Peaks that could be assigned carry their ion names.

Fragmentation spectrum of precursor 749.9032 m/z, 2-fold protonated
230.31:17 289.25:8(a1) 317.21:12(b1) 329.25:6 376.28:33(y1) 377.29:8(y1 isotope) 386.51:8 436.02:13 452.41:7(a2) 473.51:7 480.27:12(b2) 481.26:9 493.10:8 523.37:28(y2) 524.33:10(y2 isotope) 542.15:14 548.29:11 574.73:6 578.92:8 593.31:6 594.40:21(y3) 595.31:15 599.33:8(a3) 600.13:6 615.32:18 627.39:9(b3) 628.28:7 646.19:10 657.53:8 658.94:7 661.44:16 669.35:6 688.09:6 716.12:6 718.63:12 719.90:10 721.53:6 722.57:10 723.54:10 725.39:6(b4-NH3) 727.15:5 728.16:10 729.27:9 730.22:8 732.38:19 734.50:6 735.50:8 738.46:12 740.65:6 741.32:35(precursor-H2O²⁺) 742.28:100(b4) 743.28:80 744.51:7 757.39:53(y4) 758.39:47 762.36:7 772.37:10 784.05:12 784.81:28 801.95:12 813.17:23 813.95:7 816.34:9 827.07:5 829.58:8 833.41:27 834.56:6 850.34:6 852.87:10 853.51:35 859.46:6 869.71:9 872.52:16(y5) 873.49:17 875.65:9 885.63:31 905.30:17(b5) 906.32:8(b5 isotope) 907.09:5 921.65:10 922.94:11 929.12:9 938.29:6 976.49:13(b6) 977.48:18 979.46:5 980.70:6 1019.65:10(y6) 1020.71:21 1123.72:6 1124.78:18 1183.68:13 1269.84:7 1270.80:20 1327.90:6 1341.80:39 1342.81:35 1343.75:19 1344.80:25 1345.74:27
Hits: {"(tmt)-SYFDYAFK(tmt)": 0.99}
Elemental formula: C68[13C]8H105N11[15N]2O18
Calculated mass: 1497.7910 Da
Mass error: +0.6 ppm
Explained intensity: 28%
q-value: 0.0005
Protein match: Uncharacterized protein (PAPYR_4412, A0ABQ8UPM6)
Taxon: Paratrimastix pyriformis
Observed mass: 1497.792 Da
Order not shown by the fragments: none

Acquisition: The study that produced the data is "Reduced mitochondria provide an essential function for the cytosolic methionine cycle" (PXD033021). In terms of species, the sample is from Paratrimastix pyriformis. Sample conditions: material: cells; tmt channels: differential centrifugation subcellular fractions (LOPIT). Protein cleavage by trypsin. Instrument: Orbitrap Fusion; fragmentation: CID. Fragments were measured at unit resolution, so match them within 0.5 m/z.